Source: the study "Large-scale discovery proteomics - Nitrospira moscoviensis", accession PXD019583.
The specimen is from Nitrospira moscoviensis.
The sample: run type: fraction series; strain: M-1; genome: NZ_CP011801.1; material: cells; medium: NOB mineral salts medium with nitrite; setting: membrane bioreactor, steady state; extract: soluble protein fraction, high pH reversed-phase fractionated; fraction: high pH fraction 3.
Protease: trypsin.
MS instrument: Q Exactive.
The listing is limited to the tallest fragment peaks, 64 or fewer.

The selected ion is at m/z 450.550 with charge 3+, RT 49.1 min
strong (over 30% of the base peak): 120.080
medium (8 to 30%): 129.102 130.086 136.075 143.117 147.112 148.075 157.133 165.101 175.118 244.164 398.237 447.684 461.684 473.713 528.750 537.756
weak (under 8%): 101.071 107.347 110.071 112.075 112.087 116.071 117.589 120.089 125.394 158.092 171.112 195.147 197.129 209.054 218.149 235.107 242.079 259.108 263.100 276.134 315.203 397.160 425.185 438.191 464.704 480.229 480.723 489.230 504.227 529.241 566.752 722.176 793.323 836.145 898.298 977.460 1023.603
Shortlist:
1. FQPPVGEELPAK with a calcium ion in place of two protons (+37.947 Da); the site is not settled (prob. 90%)
Protein: Aconitate hydratase A (acnA, A0A0K2G845); Organism: Nitrospira moscoviensis
Ion assignments: 101.07 (imm(Q)), 120.08 (imm(F)), 129.10 (y1-H2O), 130.09 (y1-NH3), 147.11 (y1), 197.13 (internal PV), 218.15 (y2), 259.11 (b2-NH3), 276.13 (b2), 315.20 (y3), 480.23 (y9-H2O(2+)), 480.72 (y9-NH3(2+)), 489.23 (y9(2+)), 528.75 (y10-H2O(2+)), 529.24 (y10-NH3(2+)), 537.76 (y10(2+)), 793.32 (b7), 977.46 (y9)